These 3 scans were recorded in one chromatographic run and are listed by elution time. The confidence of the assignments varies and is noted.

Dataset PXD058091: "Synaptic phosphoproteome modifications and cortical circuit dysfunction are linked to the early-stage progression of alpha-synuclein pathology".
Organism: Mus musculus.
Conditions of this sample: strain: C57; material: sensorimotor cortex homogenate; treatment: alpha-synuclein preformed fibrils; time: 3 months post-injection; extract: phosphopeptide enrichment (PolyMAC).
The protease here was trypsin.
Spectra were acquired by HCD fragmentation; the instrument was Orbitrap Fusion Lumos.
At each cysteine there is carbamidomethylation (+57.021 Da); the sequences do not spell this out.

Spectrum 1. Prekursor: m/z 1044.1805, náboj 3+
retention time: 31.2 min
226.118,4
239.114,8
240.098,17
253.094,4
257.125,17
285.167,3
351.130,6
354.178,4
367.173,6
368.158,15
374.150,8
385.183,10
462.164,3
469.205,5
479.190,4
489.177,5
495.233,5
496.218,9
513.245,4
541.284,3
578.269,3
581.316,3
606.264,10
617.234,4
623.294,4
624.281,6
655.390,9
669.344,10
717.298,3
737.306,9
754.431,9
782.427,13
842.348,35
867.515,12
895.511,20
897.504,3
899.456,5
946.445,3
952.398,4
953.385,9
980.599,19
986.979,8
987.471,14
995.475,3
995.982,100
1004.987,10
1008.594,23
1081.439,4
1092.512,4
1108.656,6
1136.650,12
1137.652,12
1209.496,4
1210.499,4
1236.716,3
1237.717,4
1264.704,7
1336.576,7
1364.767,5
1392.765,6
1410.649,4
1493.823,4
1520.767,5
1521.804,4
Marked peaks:
- 842.348: y(7)
- 1008.594: b(8)
- 895.511: b(7)
- 980.599: a(8)
- 782.427: b(6)
- 1137.652: b(9) M+1
- 867.515: a(7)
- 1136.650: b(9)
- 606.264: int PQQN(+0.98)H
- 669.344: b(5)
- 385.183: int QQQ
- 953.385: y(8)-NH3
- 737.306: int PQQN(+0.98)HM
- 754.431: a(6)
- 374.150: y(3)
- 1336.576: y(11)-H2O
- 1264.704: b(10)
- 1108.656: a(9)
- 1392.765: b(11)
- 469.205: int PQQN(+0.98)
- 1364.767: a(11)
- 489.177: y(4)
- 513.245: int QQQQ
- 952.398: y(8)-H2O
- 354.178: int QQP
- 617.234: y(5)
- 1237.717: a(10) M+1
- 1081.439: y(9)-NH3
- 1210.499: y(10)-NH3 M+1
- 1209.496: y(10)-NH3
- 541.284: b(4)
- 285.167: b(2)
- 1236.716: a(10)
Sequence: RQQQQLLIQQQQQQQQQQPQQN(+0.98)HMS
Posterior probability: 98%
PTMs: deamidation on N22
Precursor mass error: +2.4 ppm
Share of listed intensity explained: 50%
Bond coverage: 13 of 24
Organism: Mus musculus
Neutral mass: 3129.520 Da
Order not fixed by the main ion series: R1-Q2, P19-Q20, H23-S25

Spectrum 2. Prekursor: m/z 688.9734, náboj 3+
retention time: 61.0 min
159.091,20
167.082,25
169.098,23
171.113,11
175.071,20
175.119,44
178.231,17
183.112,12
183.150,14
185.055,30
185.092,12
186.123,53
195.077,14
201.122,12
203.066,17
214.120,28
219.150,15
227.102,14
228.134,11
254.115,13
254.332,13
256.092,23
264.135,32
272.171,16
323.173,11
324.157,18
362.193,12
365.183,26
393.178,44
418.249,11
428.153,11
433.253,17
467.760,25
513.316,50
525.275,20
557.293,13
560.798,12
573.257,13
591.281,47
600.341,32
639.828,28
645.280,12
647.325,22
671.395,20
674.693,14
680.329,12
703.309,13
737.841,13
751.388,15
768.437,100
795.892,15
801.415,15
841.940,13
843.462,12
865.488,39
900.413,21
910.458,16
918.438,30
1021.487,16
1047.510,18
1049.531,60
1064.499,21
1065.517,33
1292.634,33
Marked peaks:
- 768.437: y(7)
- 1049.531: y(10)-H3PO4
- 513.316: y(4)
- 175.119: y(1)
- 865.488: y(8)
- 1292.634: y(12)-H3PO4
- 600.341: y(5)
- 185.055: b(2)-NH3
- 467.760: y(9)-H3PO4++
- 256.092: b(3)-NH3
- 671.395: y(6)
- 159.091: W immonium
- 525.275: y(10)-H3PO4++
- 433.253: y(8)++
Sequence: NSAGGTSVGWDS(+79.97)PPASPLQR as its M+1 isotope
Posterior probability: 80%
Next best: none of these, probability 20%
Neutral mass: 2063.898 Da (M+1 peak)

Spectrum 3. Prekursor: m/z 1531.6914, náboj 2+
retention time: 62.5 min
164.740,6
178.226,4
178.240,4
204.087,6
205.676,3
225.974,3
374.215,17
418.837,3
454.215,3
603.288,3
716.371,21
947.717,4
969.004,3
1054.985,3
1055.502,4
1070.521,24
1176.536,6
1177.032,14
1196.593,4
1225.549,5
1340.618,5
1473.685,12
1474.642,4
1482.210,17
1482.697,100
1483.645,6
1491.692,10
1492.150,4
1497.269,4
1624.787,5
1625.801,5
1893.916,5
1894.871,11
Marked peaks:
- 1070.521: y(12)-H3PO4
- 716.371: y(8)
- 374.215: y(4)
- 1482.210: prec-H3PO4++
- 1177.032: y(25)-H3PO4++ M+1
- 1176.536: y(25)-H3PO4++
- 1625.801: b(16) M+1
- 1624.787: b(16)
- 1474.642: y(30)++
- 1196.593: b(12)
- 1054.985: y(23)-H3PO4++
- 603.288: y(7)
Sequence: LQAALDNEAGGRPAMEPGN(+0.98)GS(+79.97)LDLGGDAAGR as its M+1 isotope
Posterior probability: 90%
PTMs: deamidation on N19 and phosphorylation on S21
Share of listed intensity explained: 38%
Bond coverage: 6 of 30
Organism: Mus musculus
Neutral mass: 3061.368 Da (M+1 peak)
Order not fixed by the main ion series: Q2-R12, P13-E16, P17-D23, G25-D27, A28-R31